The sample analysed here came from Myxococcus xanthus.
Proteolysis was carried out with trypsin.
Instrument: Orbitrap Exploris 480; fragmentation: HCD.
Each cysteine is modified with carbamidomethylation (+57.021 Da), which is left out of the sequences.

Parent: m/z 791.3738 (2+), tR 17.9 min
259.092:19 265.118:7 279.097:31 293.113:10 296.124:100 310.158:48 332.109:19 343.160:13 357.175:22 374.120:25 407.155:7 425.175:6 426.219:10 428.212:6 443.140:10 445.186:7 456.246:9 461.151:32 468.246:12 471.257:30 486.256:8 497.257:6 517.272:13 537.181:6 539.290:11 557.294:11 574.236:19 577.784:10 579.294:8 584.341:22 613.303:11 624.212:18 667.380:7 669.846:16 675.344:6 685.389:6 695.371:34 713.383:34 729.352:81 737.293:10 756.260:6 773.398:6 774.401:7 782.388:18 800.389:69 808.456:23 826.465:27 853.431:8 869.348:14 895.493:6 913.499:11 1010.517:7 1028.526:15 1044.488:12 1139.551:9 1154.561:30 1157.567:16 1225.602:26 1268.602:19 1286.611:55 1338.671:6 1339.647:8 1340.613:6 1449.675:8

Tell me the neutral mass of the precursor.
That works out to 1580.733 Da: (m/z − 1.00728) × 2.

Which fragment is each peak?
- 296.124: y2+ +YN
- 869.348: y7+
- 486.256: b4+
- 557.294: b5+ +A
- 713.383: b7+ +GV
- 826.465: b8+ +L
- 913.499: b9+ +S
- 1028.526: b10+ +D
- 1157.567: b11+ +E
- 579.294: b11++
- 1286.611: b12+ +E
- 1449.675: b13+ +Y
- 279.097: y2-NH3+
- 407.155: y3-H2O+
- 537.181: y4-NH3+
- 468.246: b4-H2O+
- 695.371: b7-H2O+
- 808.456: b8-H2O+
- 895.493: b9-H2O+
- 1010.517: b10-H2O+
- 1139.551: b11-H2O+
- 1268.602: b12-H2O+
- 685.389: a7+
- 259.092: internal EE
- 265.118: internal EY-CO
- 293.113: internal EY
- 332.109: internal SDE
- 343.160: internal DAGV
- 374.120: internal DEE
- 461.151: internal SDEE

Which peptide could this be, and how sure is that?
#1 ELKDAGVLSDEEYN | probable

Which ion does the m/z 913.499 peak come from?
m/z 913.499 corresponds to b9+, i.e. the first 9 residues (ELKDAGVLS), charge 1+.

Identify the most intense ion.
m/z 296.124, ion y2+, the last 2 residues (YN), charge 1+.